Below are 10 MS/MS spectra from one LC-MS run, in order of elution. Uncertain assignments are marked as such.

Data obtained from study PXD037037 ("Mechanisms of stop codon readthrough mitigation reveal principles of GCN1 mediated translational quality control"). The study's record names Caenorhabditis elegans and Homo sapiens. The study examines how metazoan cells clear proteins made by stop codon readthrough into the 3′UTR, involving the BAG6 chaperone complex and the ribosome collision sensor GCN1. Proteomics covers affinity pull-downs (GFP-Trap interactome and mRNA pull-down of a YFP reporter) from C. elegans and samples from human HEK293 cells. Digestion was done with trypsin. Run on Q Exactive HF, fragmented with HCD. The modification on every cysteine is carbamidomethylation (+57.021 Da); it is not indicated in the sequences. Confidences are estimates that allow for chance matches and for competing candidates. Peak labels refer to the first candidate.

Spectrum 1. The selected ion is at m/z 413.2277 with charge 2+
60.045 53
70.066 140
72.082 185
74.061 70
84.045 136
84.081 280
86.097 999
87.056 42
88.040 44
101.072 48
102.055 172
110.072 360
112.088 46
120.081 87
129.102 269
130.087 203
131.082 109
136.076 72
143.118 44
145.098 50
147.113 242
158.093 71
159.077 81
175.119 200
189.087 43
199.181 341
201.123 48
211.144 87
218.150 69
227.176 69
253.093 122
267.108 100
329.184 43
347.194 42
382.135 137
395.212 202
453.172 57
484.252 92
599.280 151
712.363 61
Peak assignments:
84.045,imm(E-H2O)
84.081,imm(K-NH3)
86.097,imm(L/I)
88.040,imm(D)
102.055,imm(E)
110.072,imm(H)
129.102,y1-H2O
130.087,y1-NH3
147.113,y1
199.181,a2
201.123,y2-NH3
218.150,y2
227.176,b2
253.093,DH internal
267.108,HE internal
329.184,y3-H2O
347.194,y3
382.135,DHE internal
453.172,DHEA internal
484.252,y4
599.280,y5
712.363,y6
Likeliest peptide: LIDHEAK
Certainty: probable, 95%
Matched intensity: 71%; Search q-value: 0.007

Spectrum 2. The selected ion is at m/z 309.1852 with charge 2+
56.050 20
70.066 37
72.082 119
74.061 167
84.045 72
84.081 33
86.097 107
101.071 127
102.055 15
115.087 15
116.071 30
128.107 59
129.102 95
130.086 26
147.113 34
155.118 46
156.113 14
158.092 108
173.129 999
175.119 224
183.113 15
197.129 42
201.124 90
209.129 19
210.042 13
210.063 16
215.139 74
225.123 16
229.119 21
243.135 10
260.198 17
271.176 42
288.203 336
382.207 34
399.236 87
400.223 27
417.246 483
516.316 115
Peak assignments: no ion series assigned
Likeliest peptide: no reliable match

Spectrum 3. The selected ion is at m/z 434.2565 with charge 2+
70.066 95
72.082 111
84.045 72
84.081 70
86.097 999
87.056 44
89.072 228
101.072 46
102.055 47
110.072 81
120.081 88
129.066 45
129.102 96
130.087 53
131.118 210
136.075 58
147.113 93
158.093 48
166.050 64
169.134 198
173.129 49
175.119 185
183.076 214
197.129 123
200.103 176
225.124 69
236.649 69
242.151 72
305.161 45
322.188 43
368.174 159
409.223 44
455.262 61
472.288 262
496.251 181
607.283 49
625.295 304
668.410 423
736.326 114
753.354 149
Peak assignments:
70.066,imm(P)
72.082,imm(V)
84.045,imm(Q-NH3)
101.072,imm(Q)
158.093,y1-NH3
175.119,y1
183.076,b2-NH3
200.103,b2
236.649,y4++
455.262,y4-NH3
472.288,y4
668.410,y6
Likeliest peptide: AQPVPVTR
Certainty: uncertain, 55%

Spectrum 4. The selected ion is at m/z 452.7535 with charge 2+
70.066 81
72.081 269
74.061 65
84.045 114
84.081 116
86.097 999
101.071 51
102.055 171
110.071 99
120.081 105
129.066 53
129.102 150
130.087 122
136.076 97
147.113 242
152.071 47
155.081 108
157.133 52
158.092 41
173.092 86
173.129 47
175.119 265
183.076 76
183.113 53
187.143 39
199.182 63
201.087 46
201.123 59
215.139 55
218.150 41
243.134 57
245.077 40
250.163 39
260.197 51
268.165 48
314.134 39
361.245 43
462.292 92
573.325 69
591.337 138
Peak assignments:
74.061,imm(T)
84.045,imm(E-H2O)
84.081,imm(K-NH3)
86.097,imm(L/I)
102.055,a1
129.102,y1-H2O
130.087,y1-NH3
147.113,y1
173.092,a2
183.076,b2-H2O
187.143,TI-CO internal
201.087,b2
215.139,TI internal
243.134,IE internal
260.197,y2
361.245,y3
462.292,y4
573.325,y5-H2O
591.337,y5
Likeliest peptide: EAIETTIK
Certainty: secure, 98%
Matched intensity: 62%; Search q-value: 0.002; Taxon: Caenorhabditis elegans

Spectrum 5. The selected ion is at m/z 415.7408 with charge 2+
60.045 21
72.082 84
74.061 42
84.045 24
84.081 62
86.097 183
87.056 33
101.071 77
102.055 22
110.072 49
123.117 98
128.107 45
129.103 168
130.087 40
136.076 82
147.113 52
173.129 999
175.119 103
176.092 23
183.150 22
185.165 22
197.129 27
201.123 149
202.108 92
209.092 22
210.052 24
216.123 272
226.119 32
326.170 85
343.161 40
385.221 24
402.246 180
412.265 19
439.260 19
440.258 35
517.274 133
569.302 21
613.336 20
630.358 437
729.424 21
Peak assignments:
72.082,imm(V)
74.061,a1
86.097,imm(L/I)
87.056,imm(N)
173.129,a2
175.119,y1
201.123,b2
343.161,IDN internal
385.221,y3-NH3
402.246,y3
517.274,y4
613.336,y5-NH3
630.358,y5
729.424,y6
Likeliest peptide: TVIDNIR
Certainty: probable, 90%
Matched intensity: 63%; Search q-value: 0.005; Taxon: Caenorhabditis elegans

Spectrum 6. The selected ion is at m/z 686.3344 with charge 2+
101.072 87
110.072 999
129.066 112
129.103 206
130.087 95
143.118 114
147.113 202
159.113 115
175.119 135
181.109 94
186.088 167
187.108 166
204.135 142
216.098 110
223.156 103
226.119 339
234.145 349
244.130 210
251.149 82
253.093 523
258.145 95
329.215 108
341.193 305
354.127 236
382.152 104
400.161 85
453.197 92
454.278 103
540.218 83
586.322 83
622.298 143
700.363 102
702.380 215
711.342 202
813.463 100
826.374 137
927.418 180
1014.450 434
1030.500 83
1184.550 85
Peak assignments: no ion series assigned
Likeliest peptide: no reliable match
Several fragments fit a peptide of similar m/z: HDFASPYVLHGK (2+, m/z 685.85): y1 147.113, y2 204.135, b2 253.093, y3 341.193, b3 400.161, y4 454.278, y7 813.463, b9 1030.500

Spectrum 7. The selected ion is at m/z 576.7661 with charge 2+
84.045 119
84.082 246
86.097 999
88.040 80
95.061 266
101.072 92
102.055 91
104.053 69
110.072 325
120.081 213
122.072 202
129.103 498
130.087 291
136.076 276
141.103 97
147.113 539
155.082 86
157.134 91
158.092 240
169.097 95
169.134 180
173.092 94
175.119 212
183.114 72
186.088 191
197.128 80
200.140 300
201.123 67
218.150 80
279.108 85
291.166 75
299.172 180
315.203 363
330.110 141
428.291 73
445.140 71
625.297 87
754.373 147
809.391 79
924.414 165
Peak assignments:
84.045,imm(E-H2O)
84.082,imm(K-NH3)
86.097,imm(L/I)
88.040,imm(D)
102.055,a1
104.053,imm(M)
120.081,imm(F)
129.103,y1-H2O
130.087,y1-NH3
141.103,PA-CO internal
147.113,y1
169.097,PA internal
173.092,a2
200.140,y2-H2O
201.123,y2-NH3
218.150,y2
315.203,y3
330.110,b3-H2O
428.291,y4
445.140,b4-H2O
Likeliest peptide: EAM(ox)DFDLPAK
Certainty: favoured, 80%

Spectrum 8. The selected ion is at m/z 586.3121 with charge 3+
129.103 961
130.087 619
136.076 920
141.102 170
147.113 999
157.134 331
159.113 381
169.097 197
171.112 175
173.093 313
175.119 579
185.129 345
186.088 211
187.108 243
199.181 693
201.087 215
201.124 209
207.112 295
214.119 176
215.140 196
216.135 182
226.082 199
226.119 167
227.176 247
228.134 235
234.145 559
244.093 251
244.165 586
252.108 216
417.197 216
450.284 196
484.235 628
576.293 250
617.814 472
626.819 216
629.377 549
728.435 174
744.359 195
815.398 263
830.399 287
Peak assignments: no ion series assigned
Likeliest peptide: unknown

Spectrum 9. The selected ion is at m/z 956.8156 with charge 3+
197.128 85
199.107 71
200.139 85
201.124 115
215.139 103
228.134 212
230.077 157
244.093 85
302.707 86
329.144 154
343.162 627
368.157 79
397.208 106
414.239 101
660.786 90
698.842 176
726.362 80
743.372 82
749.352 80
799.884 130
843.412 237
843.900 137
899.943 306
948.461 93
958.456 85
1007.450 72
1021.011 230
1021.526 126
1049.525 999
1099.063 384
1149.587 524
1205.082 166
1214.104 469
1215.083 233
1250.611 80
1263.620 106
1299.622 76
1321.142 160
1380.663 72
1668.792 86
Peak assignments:
199.107,TP internal
200.139,a2
201.124,TV internal
228.134,b2
230.077,ND internal
329.144,NDV internal
343.162,b3
698.842,y13++
799.884,y15++
843.412,y16++
899.943,y17++
1021.011,y19++
1049.525,y20++
1099.063,y21++
1149.587,y22++
1205.082,y23-H2O++
1214.104,y23++
1263.620,y24++
1299.622,y12
1321.142,y25++
1668.792,y16-NH3
Likeliest peptide: LNDVETVGEIISTTPSTSSVESSGFRR
Certainty: probable, 90%
Matched intensity: 74%; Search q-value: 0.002; Taxon: Caenorhabditis elegans

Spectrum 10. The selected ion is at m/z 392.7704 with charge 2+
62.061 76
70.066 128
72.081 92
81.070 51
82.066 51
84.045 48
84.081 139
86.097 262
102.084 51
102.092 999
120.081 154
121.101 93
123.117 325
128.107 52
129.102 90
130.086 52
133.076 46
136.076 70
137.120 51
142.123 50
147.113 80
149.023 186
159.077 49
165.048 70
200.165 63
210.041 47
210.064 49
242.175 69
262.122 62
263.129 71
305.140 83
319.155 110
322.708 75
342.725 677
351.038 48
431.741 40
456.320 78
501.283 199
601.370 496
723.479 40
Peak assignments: no ion series assigned
Likeliest peptide: no reliable match